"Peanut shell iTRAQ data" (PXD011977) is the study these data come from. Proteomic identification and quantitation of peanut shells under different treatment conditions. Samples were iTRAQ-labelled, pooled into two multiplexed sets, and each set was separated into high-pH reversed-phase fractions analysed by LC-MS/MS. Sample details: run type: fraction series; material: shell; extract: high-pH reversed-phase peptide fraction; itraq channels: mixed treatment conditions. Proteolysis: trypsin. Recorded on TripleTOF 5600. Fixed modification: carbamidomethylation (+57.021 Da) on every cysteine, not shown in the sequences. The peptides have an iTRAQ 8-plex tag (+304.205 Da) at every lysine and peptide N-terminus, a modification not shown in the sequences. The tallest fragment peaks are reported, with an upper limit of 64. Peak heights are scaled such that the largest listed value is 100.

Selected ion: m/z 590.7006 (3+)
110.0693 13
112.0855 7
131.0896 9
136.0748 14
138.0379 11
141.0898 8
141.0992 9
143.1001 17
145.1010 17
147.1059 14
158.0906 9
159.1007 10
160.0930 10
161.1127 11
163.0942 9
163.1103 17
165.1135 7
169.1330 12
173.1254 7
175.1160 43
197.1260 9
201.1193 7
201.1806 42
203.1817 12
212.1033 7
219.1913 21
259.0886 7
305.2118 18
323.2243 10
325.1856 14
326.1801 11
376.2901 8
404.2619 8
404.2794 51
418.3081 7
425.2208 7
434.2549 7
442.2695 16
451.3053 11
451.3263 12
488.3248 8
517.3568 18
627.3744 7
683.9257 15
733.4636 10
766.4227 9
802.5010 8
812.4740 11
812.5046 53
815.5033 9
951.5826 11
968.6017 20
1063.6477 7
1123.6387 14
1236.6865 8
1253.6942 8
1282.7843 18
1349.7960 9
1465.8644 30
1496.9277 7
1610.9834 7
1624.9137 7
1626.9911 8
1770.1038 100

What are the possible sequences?
VILGDRPVQITVR (very high)

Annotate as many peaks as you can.
ion	m/z
y1+	175.1160
y4+	488.3248
y7+	812.5046
y8+	968.6017
y11++	627.3744
b1+	404.2794
b2+	517.3568
b5+	802.5010
b9+	1282.7843
b11+	1496.9277
y1-NH3+	158.0906
y8-NH3+	951.5826
y10-NH3+	1123.6387
y11-NH3+	1236.6865
y12-NH3+	1349.7960
a1+	376.2901
prec+	1770.1038
int(PVQ)	325.1856
int(VQIT)	442.2695
whole tag	305.2118

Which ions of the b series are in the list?
b1, b2, b5, b9 and b11.

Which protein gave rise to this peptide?
TraB domain-containing protein (Ahy_A03g015524, A0A445E0M5), residues 253 to 265.

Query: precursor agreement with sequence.
The calculated value is m/z 590.7016, and the resulting error is -1.7 ppm.

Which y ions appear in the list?
y1, y4, y7, y8 and y11.